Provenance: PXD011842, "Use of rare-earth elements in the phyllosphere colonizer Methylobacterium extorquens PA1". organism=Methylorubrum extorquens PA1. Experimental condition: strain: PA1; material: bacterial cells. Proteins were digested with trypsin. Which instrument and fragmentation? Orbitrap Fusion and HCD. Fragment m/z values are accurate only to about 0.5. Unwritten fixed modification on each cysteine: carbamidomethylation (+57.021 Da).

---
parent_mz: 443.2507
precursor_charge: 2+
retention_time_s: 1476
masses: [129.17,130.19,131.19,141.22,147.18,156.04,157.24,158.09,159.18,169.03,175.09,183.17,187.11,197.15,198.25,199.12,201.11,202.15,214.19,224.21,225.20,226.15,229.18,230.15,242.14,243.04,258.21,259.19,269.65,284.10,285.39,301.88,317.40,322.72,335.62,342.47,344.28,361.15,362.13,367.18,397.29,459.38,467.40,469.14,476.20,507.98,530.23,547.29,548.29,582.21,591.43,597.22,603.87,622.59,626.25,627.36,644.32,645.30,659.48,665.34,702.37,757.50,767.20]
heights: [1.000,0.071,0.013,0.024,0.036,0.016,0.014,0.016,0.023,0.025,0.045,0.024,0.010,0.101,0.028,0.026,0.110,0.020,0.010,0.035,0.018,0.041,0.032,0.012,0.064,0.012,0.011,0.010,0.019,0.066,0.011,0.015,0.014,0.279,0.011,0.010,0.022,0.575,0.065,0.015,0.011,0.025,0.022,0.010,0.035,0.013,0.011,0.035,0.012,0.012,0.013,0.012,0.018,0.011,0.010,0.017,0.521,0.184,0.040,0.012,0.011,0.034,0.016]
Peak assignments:
| m/z | ion |
|---|---|
| 159.18 | Imm-W |
| 175.09 | y1 |
| 224.21 | b2-H2O |
| 242.14 | b2 |
| 322.72 | y5++ |
| 361.15 | y2 |
| 362.13 | y2 isotope |
| 476.20 | y3 |
| 547.29 | y4 |
| 548.29 | y4 isotope |
| 644.32 | y5 |
| 645.30 | y5 isotope |
| 757.50 | y6 |
Hits:
1. KIPADWR (very strong)
Modified residues: none
Precursor error: +0.0 ppm
Intensity explained: 47%
Observed mass: 884.487 Da
Order not fixed by the main ion series: none